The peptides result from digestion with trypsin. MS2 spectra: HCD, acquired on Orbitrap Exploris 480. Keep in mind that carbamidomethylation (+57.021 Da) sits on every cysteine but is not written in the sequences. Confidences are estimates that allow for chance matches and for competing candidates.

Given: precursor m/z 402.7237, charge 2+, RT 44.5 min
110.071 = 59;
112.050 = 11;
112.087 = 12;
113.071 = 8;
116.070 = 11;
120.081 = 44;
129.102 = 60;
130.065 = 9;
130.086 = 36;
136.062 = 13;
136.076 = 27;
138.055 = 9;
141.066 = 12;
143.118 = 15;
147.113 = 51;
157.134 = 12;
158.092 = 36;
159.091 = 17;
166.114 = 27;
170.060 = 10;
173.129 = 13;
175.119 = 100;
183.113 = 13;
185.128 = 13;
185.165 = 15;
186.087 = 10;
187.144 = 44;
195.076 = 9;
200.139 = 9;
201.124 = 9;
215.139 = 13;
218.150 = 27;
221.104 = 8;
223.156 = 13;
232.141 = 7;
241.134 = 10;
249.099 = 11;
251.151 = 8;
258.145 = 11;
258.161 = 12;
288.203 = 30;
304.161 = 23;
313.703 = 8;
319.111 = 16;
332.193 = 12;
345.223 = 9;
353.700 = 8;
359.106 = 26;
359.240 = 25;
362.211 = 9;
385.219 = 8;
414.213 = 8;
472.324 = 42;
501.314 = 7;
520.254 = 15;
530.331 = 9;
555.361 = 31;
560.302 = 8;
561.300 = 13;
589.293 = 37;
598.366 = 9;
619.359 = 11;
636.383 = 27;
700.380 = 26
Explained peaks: 175.119 [y1]; 472.324 [y4]; 158.092 [a2]; 555.361 [y5-CH4SO]; 288.203 [y2]; 359.240 [y3]; 112.087 [imm R-NH3]; 619.359 [y5]; 186.087 [b2]
Putative peptide: NAM[Oxidation]IALR (prob. 0.98)
Molecular formula: C33H61N11O10S | Calculated mass: 803.4324 Da | Mass error: +0.6 ppm | Explained intensity: 24% | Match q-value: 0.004 | Observed mass: 803.433 Da | Residues whose order the peaks leave open: N1-A2